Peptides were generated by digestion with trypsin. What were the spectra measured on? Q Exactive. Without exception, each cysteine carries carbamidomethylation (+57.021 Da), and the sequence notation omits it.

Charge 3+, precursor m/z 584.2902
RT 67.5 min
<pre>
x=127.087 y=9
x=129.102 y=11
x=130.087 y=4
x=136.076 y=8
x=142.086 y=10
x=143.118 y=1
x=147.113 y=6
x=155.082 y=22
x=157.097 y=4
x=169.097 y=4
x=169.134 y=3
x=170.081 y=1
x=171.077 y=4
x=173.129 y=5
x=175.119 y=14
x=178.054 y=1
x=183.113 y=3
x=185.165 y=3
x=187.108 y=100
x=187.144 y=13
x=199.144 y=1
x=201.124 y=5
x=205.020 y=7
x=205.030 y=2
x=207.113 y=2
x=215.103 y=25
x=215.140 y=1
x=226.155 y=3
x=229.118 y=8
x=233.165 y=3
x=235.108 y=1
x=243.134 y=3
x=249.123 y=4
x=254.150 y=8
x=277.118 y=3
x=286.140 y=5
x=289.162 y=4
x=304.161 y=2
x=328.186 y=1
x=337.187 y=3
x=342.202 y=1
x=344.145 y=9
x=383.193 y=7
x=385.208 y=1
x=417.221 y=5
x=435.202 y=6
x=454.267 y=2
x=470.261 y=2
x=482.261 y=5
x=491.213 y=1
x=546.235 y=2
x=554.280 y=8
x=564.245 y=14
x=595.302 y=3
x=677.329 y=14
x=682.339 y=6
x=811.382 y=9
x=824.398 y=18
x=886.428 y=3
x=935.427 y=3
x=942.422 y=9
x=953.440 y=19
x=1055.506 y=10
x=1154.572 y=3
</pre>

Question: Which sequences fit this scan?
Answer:
1. DVPGVEVLMEQHQNR (prob. 99%)

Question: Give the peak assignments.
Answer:
- internal-PG-CO, 127.087
- internal-GV-CO, 129.102
- internal-PG, 155.082
- internal-GV, 157.097
- y1, 175.119
- a2, 187.108
- internal-VE-CO, 201.124
- b2, 215.103
- internal-VE, 229.118
- internal-VPG, 254.150
- internal-GVE, 286.140
- y2, 289.162
- internal-VEV, 328.186
- internal-EVL, 342.202
- internal-PGVE, 383.193
- internal-GVEV, 385.208
- y3, 417.221
- internal-PGVEV, 482.261
- y4, 554.280
- y5, 682.339
- y6, 811.382
- y7, 942.422
- y8, 1055.506
- y9, 1154.572

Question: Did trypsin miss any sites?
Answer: None present.

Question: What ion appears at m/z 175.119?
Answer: The peak at m/z 175.119 belongs to y1, i.e. the last residue (R), charge 1+.

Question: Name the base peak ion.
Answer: m/z 187.108 = a2; the first 2 residues (DV), charge 1+, minus CO.